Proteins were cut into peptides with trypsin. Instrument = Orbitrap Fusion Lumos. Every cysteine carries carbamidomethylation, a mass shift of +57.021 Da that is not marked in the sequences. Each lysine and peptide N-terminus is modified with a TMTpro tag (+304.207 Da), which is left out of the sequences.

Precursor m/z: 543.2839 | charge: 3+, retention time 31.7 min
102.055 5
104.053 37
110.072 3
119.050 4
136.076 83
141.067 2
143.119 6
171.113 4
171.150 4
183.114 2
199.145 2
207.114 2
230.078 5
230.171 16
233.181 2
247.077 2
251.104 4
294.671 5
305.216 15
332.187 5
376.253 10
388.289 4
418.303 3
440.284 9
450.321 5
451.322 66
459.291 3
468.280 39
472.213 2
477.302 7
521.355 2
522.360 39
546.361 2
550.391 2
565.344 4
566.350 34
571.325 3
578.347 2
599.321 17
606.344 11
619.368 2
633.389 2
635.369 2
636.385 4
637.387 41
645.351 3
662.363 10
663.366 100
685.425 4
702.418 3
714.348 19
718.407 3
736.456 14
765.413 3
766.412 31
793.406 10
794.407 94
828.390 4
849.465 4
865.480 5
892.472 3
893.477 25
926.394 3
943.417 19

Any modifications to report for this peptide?
No.

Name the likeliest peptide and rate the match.
YMDNDYAK (prob. 0.99)

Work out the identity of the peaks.
104.053,M immonium
136.076,Y immonium
305.216,tag ion
440.284,a1
451.322,y1
468.280,b1
522.360,y2
571.325,a2
599.321,b2
685.425,y3
714.348,b3
828.390,b4
926.394,b5-NH3
943.417,b5
Likely co-fragmented peptide: ATEGMVVADK, charge 3, m/z 543.65; its peaks: b2 477.302, y2 566.350, b3 606.344, y3 637.387, b4 663.366, y4 736.456, b5 794.407, b6 893.477